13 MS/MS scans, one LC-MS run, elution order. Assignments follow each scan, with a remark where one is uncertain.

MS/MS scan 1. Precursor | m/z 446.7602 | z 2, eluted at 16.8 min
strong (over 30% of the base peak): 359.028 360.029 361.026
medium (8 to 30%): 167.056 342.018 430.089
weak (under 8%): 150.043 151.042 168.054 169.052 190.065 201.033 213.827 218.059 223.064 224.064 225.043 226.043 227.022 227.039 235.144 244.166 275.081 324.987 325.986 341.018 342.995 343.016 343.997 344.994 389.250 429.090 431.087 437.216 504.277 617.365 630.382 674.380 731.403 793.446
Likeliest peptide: no peptide assigned
Observed mass: 891.506 Da

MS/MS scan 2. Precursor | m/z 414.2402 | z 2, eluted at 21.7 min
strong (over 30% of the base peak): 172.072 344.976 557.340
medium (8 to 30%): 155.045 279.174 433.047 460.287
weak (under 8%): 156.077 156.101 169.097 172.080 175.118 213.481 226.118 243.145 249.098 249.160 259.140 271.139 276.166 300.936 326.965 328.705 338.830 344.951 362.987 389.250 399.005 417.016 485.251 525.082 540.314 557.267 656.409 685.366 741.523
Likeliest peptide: GNVPALTR [98%]
Observed mass: 826.466 Da
Fragment assignments: 557.340 = y5, 172.072 = b2, 279.174 = y5(2+), 460.287 = y4, 155.045 = b2-NH3, 271.139 = b3, 389.250 = y3, 243.145 = a3, 175.118 = y1, 169.097 = internal-PA, 656.409 = y6, 540.314 = y5-NH3, 276.166 = y2, 328.705 = y6(2+), 259.140 = y2-NH3

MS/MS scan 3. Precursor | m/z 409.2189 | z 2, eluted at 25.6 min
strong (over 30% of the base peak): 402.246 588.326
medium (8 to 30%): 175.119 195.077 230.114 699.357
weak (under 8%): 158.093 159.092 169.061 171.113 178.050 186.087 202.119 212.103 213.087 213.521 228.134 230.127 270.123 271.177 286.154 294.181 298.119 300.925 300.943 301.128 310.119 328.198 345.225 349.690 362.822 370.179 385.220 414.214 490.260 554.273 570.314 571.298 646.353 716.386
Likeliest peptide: TQWGGLR [95%]
Observed mass: 816.423 Da
Fragment assignments: 588.326 = y5, 402.246 = y4, 230.114 = b2, 699.357 = y6-NH3, 175.119 = y1, 571.298 = y5-NH3, 212.103 = b2-H2O, 159.092 = W immonium, 716.386 = y6, 385.220 = y4-NH3, 202.119 = a2, 158.093 = y1-NH3, 286.154 = y5-NH3(2+), 345.225 = y3, 171.113 = internal-GL, 301.128 = internal-WGG, 328.198 = y3-NH3, 213.087 = b2-NH3, 271.177 = y2-NH3, 414.214 = internal-WGGL, 228.134 = internal-GGL

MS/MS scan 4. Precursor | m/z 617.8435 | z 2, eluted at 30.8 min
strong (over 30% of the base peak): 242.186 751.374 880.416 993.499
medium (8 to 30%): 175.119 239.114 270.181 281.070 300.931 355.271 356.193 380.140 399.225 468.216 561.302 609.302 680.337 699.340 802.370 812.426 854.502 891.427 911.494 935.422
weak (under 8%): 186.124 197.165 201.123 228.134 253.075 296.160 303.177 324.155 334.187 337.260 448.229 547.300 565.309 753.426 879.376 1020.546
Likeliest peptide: LKLEAAGFTER [98%]
Observed mass: 1233.672 Da
Fragment assignments: 993.499 = y9, 880.416 = y8, 751.374 = y7, 242.186 = b2, 680.337 = y6, 175.119 = y1, 609.302 = y5, 561.302 = y10(2+), 355.271 = b3, 337.260 = b3-H2O

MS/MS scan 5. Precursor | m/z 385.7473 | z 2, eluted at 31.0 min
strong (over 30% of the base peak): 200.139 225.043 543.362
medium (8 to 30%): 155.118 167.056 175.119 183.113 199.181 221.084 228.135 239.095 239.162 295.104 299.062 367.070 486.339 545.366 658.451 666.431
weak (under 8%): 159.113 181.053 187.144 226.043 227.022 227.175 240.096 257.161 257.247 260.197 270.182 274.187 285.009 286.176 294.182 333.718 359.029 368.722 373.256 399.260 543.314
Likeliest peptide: NIGLVVR [90%]
Observed mass: 769.480 Da
Fragment assignments: 543.362 = y5, 200.139 = a2, 175.119 = y1, 486.339 = y4, 228.135 = b2, 373.256 = y3, 274.187 = y2, 257.161 = a3, 270.182 = internal-GLV

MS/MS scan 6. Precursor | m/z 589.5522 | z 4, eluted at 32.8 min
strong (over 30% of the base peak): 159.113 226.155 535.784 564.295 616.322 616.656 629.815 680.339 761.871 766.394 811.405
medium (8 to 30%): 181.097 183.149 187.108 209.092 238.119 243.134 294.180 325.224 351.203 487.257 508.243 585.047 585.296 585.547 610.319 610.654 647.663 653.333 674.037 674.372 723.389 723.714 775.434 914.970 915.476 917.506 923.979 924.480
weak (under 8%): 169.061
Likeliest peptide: not identified
Observed mass: 2354.180 Da

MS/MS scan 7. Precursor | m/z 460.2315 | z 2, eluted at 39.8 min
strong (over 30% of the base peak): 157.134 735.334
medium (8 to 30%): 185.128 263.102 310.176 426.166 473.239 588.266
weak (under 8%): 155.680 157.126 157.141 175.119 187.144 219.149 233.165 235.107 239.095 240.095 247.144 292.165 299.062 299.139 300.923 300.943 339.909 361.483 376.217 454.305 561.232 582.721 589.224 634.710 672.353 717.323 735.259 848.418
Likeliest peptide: AIFDYYK [90%]
Observed mass: 918.448 Da
Fragment assignments: 157.134 = a2, 735.334 = y5, 426.166 = internal-FDY, 473.239 = y3, 310.176 = y2, 185.128 = b2, 588.266 = y4, 263.102 = internal-FD, 292.165 = y2-H2O, 848.418 = y6, 589.224 = internal-FDYY, 235.107 = internal-FD-CO, 717.323 = y5-H2O

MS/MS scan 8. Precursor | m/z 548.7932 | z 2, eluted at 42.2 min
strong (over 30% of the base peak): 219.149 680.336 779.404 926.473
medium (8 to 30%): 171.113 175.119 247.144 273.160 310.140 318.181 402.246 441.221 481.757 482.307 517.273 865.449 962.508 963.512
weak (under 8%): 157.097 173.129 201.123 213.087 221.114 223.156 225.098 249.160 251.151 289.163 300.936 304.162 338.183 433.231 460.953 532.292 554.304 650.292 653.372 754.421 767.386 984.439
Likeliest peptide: AVFVYDLNR [99%]
Observed mass: 1095.572 Da
Fragment assignments: 680.336 = y5, 926.473 = y7, 219.149 = internal-VF-CO, 779.404 = y6, 175.119 = y1, 171.113 = b2, 318.181 = b3, 402.246 = y3, 517.273 = y4, 247.144 = internal-VF, 289.163 = y2
Further peaks fit a co-eluting peptide: GVGPDKDHIYLQLSHLPPDVLHER (5+, m/z 547.89): 157.097 = b2, 304.162 = y2, 441.221 = y3, 554.304 = y4, 653.372 = y5, 865.449 = y7, 962.508 = y8

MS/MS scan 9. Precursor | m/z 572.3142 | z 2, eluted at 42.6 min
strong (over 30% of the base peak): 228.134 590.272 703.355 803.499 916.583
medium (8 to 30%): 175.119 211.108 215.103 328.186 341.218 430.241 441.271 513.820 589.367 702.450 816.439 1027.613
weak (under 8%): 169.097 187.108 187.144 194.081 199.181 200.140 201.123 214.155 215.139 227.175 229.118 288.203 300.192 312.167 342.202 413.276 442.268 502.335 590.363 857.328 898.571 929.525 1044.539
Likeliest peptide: VDILIC[+57.0215]TPGR [99%]
Observed mass: 1142.614 Da
Fragment assignments: 703.355 = y6, 590.272 = y5, 328.186 = b3, 816.439 = y7, 215.103 = b2, 441.271 = b4, 175.119 = y1, 430.241 = y4, 929.525 = y8, 342.202 = internal-DIL, 187.108 = a2, 413.276 = a4, 300.192 = a3, 312.167 = y3-NH3

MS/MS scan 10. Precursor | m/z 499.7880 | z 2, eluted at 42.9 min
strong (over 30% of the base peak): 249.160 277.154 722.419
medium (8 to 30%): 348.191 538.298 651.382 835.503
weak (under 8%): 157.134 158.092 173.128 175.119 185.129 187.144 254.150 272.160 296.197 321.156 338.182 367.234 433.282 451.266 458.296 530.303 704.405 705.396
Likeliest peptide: YLAISIYR [99%]
Observed mass: 997.561 Da
Fragment assignments: 722.419 = y6, 249.160 = a2, 277.154 = b2, 538.298 = y4, 651.382 = y5, 348.191 = b3, 835.503 = y7, 175.119 = y1, 321.156 = y2-NH3, 157.134 = internal-LA-CO, 451.266 = y3, 185.129 = internal-LA, 338.182 = y2, 530.303 = b5-H2O, 705.396 = y6-NH3, 272.160 = internal-AIS, 158.092 = y1-NH3, 254.150 = internal-AIS-H2O, 704.405 = y6-H2O

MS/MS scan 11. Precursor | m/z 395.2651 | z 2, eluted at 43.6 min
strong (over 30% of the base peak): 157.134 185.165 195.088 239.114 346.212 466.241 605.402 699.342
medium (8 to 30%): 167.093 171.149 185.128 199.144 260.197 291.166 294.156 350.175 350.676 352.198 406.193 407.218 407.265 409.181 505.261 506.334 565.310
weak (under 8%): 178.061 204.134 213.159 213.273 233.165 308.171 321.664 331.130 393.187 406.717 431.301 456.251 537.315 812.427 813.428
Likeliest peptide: AIVVFLK [70%]
Observed mass: 788.516 Da
Fragment assignments: 157.134 = a2, 605.402 = y5, 346.212 = internal-VVF, 407.265 = y3, 185.128 = b2, 506.334 = y4, 260.197 = y2
Further peaks fit a co-eluting peptide: THINVVVIGHVDSGK (4+, m/z 394.47): 204.134 = y2, 239.114 = b2, 291.166 = y3, 352.198 = b3, 406.193 = y4, 466.241 = b4, 505.261 = y5, 565.310 = b5, 699.342 = y7, 812.427 = y8

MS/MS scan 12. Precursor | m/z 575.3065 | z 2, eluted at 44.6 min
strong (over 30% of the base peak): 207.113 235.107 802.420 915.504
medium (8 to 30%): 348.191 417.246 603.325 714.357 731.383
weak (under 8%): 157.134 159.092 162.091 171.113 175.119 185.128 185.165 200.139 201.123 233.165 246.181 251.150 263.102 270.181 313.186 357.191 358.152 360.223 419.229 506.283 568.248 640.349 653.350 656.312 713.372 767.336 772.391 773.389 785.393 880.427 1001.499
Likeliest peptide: SFLAQWGNVK [99%]
Observed mass: 1148.598 Da
Fragment assignments: 207.113 = a2, 235.107 = b2, 802.420 = y7, 915.504 = y8, 603.325 = y5, 731.383 = y6, 348.191 = b3, 417.246 = y4, 714.357 = y6-NH3, 157.134 = internal-LA-CO, 185.128 = internal-LA, 360.223 = y3, 313.186 = internal-LAQ, 246.181 = y2, 358.152 = internal-WGN, 785.393 = y7-NH3, 419.229 = b4, 159.092 = W immonium

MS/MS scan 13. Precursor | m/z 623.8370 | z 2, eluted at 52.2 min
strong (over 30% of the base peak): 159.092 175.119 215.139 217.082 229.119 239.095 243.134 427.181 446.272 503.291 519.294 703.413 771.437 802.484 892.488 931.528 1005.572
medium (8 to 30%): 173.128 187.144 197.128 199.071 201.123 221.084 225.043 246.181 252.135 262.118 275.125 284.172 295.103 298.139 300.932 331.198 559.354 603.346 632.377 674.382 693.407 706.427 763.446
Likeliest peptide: ESVEVALSWVK [99%]
Observed mass: 1245.659 Da
Fragment assignments: 703.413 = y6, 802.484 = y7, 427.181 = b4-H2O, 931.528 = y8, 159.092 = W immonium, 519.294 = y4, 217.082 = b2, 632.377 = y5, 298.139 = b3-H2O, 199.071 = b2-H2O, 246.181 = y2

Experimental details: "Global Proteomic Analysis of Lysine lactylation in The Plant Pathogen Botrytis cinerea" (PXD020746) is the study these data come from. Experimental condition: organism: Botrytis cinerea; strain: B05.10; material: mycelium; genotype: wild type; medium: YEPD; extract: anti-lactyllysine enriched tryptic peptides. Enzyme used for proteolysis: trypsin. Note that the data were acquired on Q Exactive HF with HCD fragmentation.